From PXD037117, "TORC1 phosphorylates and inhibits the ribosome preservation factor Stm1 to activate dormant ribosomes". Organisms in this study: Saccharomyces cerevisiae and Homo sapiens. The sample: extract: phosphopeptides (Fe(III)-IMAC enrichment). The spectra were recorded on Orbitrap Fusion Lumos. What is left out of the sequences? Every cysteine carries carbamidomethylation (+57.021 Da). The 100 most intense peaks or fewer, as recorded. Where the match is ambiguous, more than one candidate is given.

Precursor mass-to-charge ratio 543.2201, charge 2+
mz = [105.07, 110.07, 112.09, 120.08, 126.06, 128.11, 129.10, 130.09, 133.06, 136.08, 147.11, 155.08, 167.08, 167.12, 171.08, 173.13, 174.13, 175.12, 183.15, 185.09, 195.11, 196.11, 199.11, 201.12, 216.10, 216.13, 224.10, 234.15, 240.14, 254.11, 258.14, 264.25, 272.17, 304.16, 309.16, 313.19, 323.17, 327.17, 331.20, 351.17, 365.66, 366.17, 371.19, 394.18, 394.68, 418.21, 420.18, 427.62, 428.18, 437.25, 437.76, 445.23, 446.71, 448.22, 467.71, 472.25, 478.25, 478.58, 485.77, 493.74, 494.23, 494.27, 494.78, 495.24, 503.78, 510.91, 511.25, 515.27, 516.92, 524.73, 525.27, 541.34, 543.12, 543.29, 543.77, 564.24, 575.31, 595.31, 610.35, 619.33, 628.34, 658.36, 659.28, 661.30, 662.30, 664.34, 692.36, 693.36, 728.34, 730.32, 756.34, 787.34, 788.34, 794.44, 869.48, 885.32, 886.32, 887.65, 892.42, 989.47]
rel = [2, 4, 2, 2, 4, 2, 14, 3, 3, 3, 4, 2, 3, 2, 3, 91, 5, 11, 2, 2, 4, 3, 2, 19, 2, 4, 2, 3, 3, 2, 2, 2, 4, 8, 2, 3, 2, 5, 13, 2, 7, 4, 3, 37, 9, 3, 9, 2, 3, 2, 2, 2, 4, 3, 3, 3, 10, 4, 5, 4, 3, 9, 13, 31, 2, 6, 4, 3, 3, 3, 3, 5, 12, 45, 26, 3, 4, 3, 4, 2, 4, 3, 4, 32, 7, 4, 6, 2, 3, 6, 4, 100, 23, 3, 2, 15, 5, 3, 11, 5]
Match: SIGS(ph)PMEER
Conf.: 0.99
Formula: C40H69N12O19PS; Theoretical neutral mass: 1084.4260 Da; Mass error: -0.3 ppm; Bonds covered: 6 of 8; Precursor neutral mass: 1084.426 Da
Explained peaks:
| m/z | ion |
|---|---|
| 112.09 | immonium R-NH3 |
| 173.13 | a2 |
| 174.13 | a2 13C |
| 175.12 | y1 |
| 201.12 | b2 |
| 240.14 | b3-H2O |
| 258.14 | b3 |
| 304.16 | y2 |
| 327.17 | b4-H3PO4 |
| 365.66 | y6-H3PO4(2+) |
| 366.17 | y6-H3PO4(2+) 13C |
| 394.18 | y7-H3PO4(2+) |
| 394.68 | y7-H3PO4(2+) 13C |
| 564.24 | y4 |
| 661.30 | y5 |
| 662.30 | y5 13C |
| 730.32 | y6-H3PO4 |
| 787.34 | y7-H3PO4 |
| 788.34 | y7-H3PO4 13C |
| 885.32 | y7 |
| 886.32 | y7 13C |